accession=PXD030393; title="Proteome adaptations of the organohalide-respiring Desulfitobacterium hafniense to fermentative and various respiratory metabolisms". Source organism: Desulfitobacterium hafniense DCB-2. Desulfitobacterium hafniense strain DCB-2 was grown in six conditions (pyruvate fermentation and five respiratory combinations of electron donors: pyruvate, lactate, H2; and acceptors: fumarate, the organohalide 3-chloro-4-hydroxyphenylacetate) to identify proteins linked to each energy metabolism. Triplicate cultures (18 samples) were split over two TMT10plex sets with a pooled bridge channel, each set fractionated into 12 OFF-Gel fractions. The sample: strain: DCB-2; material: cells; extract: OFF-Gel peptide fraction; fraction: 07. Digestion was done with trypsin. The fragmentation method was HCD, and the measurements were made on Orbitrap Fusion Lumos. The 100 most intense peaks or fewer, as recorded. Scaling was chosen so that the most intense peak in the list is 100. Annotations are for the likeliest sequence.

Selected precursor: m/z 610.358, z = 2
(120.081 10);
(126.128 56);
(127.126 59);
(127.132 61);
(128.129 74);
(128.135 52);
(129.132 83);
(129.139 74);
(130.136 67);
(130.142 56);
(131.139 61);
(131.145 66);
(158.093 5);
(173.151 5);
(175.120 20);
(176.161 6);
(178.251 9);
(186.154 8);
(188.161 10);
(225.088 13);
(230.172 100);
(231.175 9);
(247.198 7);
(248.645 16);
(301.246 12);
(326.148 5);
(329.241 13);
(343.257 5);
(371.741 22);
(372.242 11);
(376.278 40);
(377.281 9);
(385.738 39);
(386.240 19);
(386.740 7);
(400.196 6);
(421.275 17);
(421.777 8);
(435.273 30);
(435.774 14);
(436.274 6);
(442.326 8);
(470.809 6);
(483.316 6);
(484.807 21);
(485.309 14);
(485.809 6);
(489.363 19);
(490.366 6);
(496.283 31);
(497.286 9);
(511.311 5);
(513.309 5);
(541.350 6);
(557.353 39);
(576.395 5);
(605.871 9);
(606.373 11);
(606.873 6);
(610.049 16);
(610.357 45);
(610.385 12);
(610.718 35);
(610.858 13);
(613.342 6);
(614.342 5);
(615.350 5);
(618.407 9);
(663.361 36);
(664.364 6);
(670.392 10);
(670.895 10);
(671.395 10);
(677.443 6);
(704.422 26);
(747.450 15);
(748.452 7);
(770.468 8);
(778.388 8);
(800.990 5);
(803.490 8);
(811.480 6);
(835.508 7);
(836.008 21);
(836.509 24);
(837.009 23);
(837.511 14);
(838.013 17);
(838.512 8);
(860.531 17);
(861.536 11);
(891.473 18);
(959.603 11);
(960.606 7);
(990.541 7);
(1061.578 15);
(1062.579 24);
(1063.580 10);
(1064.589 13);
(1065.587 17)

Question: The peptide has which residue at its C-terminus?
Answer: Arginine [R].

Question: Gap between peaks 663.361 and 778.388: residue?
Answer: A residue mass of 115.027, that of aspartate (D), matches the observed gap of 115.027.

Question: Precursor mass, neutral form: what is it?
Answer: Take the m/z, subtract 1.00728, multiply what remains by 2, and you get 1218.701 Da.

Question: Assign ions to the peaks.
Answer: 120.08 [imm(F)], 126.13 [reporter ion], 127.13 [reporter ion], 127.13 [reporter ion], 128.13 [reporter ion], 128.14 [reporter ion], 129.13 [reporter ion], 129.14 [reporter ion], 130.14 [reporter ion], 130.14 [reporter ion], 131.14 [reporter ion], 131.15 [reporter ion], 158.09 [y1-NH3], 175.12 [y1], 230.17 [intact tag], 231.18 [intact tag 13C], 301.25 [a1], 329.24 [b1], 400.20 [y4-NH3], 442.33 [b2], 557.35 [b3], 610.36 [p 2+], 610.86 [p 2+ 13C], 663.36 [y6], 664.36 [y6 13C], 704.42 [b4], 778.39 [y7], 803.49 [b5], 891.47 [y8]

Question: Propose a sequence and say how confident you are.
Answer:
#1 [TMT6plex]-VLDFVGGQR | firm, 99%

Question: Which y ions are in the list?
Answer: y1, y6, y7 and y8.

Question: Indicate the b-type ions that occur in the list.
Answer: b1, b2, b3, b4 and b5.